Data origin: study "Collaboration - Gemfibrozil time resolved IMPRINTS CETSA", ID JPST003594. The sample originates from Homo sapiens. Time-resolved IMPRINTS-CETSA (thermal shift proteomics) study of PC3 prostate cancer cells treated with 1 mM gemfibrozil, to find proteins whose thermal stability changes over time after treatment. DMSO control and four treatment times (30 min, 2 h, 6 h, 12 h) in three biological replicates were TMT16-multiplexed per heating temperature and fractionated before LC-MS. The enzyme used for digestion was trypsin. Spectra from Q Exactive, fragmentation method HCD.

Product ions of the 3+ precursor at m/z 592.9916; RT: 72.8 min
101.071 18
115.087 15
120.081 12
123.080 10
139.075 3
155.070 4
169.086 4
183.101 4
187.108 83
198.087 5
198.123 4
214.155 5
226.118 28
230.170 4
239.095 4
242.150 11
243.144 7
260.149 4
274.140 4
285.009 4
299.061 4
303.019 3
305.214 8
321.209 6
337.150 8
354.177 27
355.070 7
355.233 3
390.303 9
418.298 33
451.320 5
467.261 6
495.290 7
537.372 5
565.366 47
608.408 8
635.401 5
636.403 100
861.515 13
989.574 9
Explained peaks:
187.108 y2 +PA
274.140 y3 +S
418.298 b1 +[TMTpro]-L
565.366 b2 +F
636.403 b3 +A
861.515 b5 +PQ
989.574 b6 +Q
390.303 a1
537.372 a2
608.408 a3
198.123 int PQ-CO
214.155 int QI-CO
226.118 int PQ
242.150 int QI
354.177 int PQQ
355.233 int QIL
467.261 int PQQI
101.071 immonium Q
120.081 immonium F
305.214 cleaved tag
Sequences that fit:
1) [TMTpro]-LFAPQQILQC[Carbamidomethyl]SPA, 99%
Mods: a TMTpro tag on the N-terminus and carbamidomethylation on C10; Formula: C74[13C]7H130N18[15N]2O22S; Monoisotopic mass: 1775.9565 Da; Precursor mass error: -2.0 ppm; Intensity explained: 79%; Bonds covered: 7 of 12; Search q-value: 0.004; Protein: Thymidine kinase, cytosolic (TK1, P04183); Position in protein: 221-233; Order taken from the database: P4-Q5, I7-C10, P12-A13